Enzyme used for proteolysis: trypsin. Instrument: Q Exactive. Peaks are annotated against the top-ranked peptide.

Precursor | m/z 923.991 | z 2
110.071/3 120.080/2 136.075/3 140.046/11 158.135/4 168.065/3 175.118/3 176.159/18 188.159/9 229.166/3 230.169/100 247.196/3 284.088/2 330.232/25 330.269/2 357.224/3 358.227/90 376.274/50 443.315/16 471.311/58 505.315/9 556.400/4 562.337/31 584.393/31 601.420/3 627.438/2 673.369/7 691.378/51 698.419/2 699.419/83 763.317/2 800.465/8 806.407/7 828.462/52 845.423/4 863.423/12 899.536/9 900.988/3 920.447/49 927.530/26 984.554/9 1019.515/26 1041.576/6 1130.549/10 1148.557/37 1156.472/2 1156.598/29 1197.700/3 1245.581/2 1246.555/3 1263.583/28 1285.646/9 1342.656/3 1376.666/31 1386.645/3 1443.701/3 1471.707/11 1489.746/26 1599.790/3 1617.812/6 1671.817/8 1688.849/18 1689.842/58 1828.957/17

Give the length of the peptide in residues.
Residues: 13.

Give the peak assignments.
376.274  y1
505.315  y2
562.337  y3
691.378  y4
806.407  y5
863.423  y6
920.447  y7
1019.515  y8
1148.557  y9
1263.583  y10
1376.666  y11
1489.746  y12
358.227  b1
471.311  b2
584.393  b3
699.419  b4
828.462  b5
927.530  b6
984.554  b7
1041.576  b8
1156.598  b9
1285.646  b10
1342.656  b11
1471.707  b12
673.369  y4-H2O
845.423  y6-H2O
1130.549  y9-H2O
1245.581  y10-H2O
1246.555  y10-NH3
330.232  a1
443.315  a2
556.400  a3
800.465  a5
899.536  a6
1443.701  a12
230.169  whole tag

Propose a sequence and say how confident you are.
[TMT6plex]-QILDEVGGDEGEK[TMT6plex] [0.99]